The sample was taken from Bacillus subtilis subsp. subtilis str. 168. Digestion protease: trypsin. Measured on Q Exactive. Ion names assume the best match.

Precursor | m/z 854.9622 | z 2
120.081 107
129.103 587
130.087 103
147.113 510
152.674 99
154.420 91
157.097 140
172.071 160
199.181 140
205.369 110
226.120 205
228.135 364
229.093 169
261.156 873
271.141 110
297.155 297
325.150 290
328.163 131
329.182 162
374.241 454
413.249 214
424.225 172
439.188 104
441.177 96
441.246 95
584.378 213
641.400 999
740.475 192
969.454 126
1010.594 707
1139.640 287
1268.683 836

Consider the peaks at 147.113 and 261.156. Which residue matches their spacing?
Gap 114.043: asparagine (N), residue mass 114.043.

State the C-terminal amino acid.
The residue is lysine (K).

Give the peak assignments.
147.113 (y1), 261.156 (y2), 374.241 (y3), 584.378 (y5), 641.400 (y6), 740.475 (y7), 1010.594 (y10), 1139.640 (y11), 1268.683 (y12), 157.097 (b2), 271.141 (b3), 328.163 (b4), 441.246 (b5), 969.454 (b10), 130.087 (y1-NH3), 424.225 (b5-NH3), 129.103 (a2), 413.249 (a5), 172.071 (internal GN), 228.135 (internal IN), 229.093 (internal GNG)

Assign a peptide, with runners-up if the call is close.
VGNGLEEGVNVGPIINK
P(correct): 99%